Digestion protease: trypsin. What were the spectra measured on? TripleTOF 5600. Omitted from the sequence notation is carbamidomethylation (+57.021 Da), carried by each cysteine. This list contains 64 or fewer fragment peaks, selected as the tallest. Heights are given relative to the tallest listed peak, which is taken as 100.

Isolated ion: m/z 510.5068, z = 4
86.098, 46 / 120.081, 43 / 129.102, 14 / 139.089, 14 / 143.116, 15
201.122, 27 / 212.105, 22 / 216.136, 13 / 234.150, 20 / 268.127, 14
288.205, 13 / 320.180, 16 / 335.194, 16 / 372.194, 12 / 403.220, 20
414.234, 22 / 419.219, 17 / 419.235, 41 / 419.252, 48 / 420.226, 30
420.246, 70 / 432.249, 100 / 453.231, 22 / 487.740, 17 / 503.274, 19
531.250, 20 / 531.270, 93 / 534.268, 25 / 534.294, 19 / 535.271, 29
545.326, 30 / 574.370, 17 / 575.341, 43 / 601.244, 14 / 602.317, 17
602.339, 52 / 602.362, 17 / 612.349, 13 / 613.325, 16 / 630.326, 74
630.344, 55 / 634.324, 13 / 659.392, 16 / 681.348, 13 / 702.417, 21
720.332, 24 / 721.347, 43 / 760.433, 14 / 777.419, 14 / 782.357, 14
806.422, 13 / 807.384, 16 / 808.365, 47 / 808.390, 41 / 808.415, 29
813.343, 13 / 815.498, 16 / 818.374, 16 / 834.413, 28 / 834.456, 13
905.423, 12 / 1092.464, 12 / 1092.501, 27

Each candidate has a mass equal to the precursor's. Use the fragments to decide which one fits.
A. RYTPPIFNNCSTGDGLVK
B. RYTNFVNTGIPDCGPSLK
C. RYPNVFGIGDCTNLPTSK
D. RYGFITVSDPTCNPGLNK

It's C: RYPNVFGIGDCTNLPTSK. Matched b and y ions by option: 0 for A, 1 for B, 10 for C and 2 for D.

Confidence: 0.99
Assigned peaks: y4 (432.249), b4 (531.270), b5 (630.344), immonium L/I (86.098), immonium F (120.081), y5 (545.326), b7 (834.413), y10 (1092.501), y4-H2O (414.234), y2 (234.150), a4 (503.274), b5-NH3 (613.325), y3 (335.194), y1-H2O (129.102), y7 (760.433), b6 (777.419), y2-H2O (216.136), y7-NH3++ (372.194)